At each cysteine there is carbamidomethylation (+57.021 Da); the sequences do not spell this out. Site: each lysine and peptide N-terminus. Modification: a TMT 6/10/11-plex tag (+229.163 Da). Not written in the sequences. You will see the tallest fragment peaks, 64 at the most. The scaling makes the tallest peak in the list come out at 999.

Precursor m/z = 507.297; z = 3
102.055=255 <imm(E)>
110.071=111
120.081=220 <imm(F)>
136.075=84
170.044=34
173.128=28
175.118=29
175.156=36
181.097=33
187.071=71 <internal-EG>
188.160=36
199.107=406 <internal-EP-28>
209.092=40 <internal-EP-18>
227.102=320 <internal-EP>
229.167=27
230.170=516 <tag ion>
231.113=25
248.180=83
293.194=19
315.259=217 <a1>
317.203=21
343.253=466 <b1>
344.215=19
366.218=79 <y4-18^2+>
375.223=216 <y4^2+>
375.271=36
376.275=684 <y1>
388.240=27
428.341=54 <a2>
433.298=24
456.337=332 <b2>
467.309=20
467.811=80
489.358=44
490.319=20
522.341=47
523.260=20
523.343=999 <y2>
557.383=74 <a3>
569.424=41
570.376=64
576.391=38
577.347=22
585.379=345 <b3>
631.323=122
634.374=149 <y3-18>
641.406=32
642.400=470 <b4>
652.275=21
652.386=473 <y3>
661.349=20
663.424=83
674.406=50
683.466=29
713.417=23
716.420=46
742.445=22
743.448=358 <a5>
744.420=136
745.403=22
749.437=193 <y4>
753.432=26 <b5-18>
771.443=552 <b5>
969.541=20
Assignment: IIEGEPEFK
Posterior probability: 99%
Also possible: n/a
Modified residues: only the fixed ones; Molecular formula: C65[13C]8H116N12[15N]2O20; Calculated monoisotopic mass: 1518.8699 Da; Matched intensity: 82%; Bond coverage: 8 of 8; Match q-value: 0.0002; Observed mass: 1518.869 Da; Residues the ladder does not order: none
Probably co-isolated: VIQLYPSNK (3+), giving y2 at 490.319 | b3 at 570.376 | y3 at 577.347 | y4 at 674.406 | b4 at 683.466

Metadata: The sample analysed here came from Gallus gallus. Conditions of this sample: strain: specific-pathogen-free chicken; material: bursa of Fabricius; fraction: 5. Proteolytic enzyme: trypsin. Spectra from Q Exactive Plus, fragmentation method HCD.